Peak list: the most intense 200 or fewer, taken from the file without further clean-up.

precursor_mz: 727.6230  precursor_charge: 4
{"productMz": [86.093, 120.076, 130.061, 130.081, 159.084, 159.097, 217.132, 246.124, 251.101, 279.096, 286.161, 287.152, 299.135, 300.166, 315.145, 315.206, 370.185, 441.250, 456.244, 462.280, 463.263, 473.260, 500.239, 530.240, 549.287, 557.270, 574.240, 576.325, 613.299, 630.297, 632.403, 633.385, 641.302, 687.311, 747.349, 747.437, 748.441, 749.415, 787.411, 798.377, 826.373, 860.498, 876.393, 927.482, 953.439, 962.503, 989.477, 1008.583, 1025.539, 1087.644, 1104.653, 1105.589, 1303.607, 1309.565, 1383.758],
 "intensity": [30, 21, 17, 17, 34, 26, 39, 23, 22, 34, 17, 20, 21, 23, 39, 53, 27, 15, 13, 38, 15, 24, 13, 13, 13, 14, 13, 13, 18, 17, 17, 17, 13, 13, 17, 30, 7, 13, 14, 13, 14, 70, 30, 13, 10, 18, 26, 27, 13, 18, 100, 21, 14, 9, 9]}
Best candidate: YDVPSNAELWQVSWQPFLDGIFPAK
P(correct): 90%
Competing matches: n/a
Chemical formula: C139H195N31O38
Theoretical neutral mass: 2906.4279 Da
Precursor error: +12.0 ppm
Cleavages seen: 8 of 24
Protein match: Eukaryotic translation initiation factor 2A (EIF2A, Q9BY44)
Residues: 400-424
Interpreted peaks:
251.101,a2
279.096,b2
315.206,y3
462.280,y4
747.349,b7
860.498,y8
876.393,b8
989.477,b9
1303.607,b11

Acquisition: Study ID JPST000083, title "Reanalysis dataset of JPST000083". The biological source of the sample is Homo sapiens. Deep proteome profiling of a human induced pluripotent stem cell line by single-shot LC-MS/MS on a two-meter monolithic silica C18 capillary column without prefractionation. there are no experimental groups. Conditions of this sample: strain: 414C2 induced pluripotent stem cell line; material: cells. enzyme=trypsin. Spectra were acquired on TripleTOF 5600.